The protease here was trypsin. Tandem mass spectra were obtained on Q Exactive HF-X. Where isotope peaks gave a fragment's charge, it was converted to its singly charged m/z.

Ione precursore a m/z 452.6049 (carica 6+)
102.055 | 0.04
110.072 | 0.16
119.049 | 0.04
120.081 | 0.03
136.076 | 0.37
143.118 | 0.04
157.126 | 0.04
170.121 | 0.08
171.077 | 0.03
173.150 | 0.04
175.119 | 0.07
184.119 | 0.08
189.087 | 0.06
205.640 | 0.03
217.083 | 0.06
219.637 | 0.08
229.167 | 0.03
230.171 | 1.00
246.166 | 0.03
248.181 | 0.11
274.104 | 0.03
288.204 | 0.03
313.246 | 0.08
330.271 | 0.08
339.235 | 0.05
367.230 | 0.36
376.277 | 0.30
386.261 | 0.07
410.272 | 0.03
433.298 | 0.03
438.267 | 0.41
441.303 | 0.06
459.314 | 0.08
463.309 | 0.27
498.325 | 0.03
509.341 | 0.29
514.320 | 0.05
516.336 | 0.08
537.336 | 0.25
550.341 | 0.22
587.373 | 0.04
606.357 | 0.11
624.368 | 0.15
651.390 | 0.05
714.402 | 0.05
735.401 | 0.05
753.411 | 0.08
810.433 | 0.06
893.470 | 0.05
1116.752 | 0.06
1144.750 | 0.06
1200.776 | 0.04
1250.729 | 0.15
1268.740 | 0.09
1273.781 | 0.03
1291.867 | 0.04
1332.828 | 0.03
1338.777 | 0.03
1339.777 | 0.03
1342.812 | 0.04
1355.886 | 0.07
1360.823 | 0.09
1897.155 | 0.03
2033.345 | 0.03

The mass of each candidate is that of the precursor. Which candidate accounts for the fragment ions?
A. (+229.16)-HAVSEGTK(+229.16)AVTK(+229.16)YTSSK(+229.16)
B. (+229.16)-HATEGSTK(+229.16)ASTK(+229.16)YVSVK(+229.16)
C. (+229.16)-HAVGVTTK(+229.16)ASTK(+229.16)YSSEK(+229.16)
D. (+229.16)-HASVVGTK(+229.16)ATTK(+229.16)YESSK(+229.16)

Best fit: A
Matched b and y fragment ions: 15 for A, 5 for B, 6 for C and 8 for D.

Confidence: 99%
Fragment annotation:
- 102.06: E immonium
- 110.07: H immonium
- 136.08: Y immonium
- 171.08: int TS-H2O
- 184.12: b1 2+
- 189.09: int TS
- 217.08: int SE
- 219.64: b2 2+
- 230.17: tag ion
- 274.10: int SEG
- 339.24: a1
- 367.23: b1
- 376.28: y1
- 410.27: a2
- 438.27: b2
- 441.30: int TK(+229.16)-H2O
- 459.31: int TK(+229.16)
- 463.31: y2
- 498.33: int GTK(+229.16)-H2O
- 509.34: a3
- 516.34: int GTK(+229.16)
- 537.34: b3
- 550.34: y3
- 587.37: int GTK(+229.16)A
- 606.36: b4-H2O
- 624.37: b4
- 651.39: y4
- 735.40: b5-H2O
- 753.41: b5
- 810.43: b6
- 893.47: b7-H2O
- 1250.73: b8-H2O
- 1268.74: b8
- 1339.78: b9
- 1897.16: b12